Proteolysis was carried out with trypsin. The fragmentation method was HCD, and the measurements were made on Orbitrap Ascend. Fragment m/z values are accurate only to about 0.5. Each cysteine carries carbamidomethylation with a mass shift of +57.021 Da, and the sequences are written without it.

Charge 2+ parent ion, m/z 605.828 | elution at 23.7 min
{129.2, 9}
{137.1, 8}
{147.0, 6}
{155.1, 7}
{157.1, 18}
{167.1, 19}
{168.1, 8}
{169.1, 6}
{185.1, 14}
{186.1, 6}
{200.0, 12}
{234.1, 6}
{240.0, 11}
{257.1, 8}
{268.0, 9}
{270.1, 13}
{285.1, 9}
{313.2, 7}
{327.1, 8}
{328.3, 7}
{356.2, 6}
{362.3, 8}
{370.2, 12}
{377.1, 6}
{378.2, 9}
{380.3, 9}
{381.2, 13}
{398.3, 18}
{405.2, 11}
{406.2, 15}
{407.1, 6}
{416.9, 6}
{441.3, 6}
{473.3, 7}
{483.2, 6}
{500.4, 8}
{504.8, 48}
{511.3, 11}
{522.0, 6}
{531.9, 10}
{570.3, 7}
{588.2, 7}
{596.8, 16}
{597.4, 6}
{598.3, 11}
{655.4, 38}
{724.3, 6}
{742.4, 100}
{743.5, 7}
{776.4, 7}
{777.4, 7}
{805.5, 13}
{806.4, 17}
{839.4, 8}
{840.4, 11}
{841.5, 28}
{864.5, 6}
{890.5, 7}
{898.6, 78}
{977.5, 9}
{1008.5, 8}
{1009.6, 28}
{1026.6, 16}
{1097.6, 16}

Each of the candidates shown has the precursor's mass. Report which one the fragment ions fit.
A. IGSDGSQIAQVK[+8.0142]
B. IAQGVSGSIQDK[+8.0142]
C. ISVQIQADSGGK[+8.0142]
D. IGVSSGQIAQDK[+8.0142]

Select B (IAQGVSGSIQDK[+8.0142]).

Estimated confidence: 99%
Assigned peaks: y1-18 137.1, y1 155.1, a2 157.1, b2 185.1, y2 270.1, a3 285.1, b3 313.2, b4 370.2, y3-17 381.2, y3 398.3, a5 441.3, y10-18^2+ 504.8, y4 511.3, p-18^2+ 596.8, y5 598.3, y6 655.4, y7-18 724.3, y7 742.4, y7 M+1 743.5, y8 841.5, y9 898.6, y10-18 1008.5, y10-17 1009.6, y10 1026.6, y11 1097.6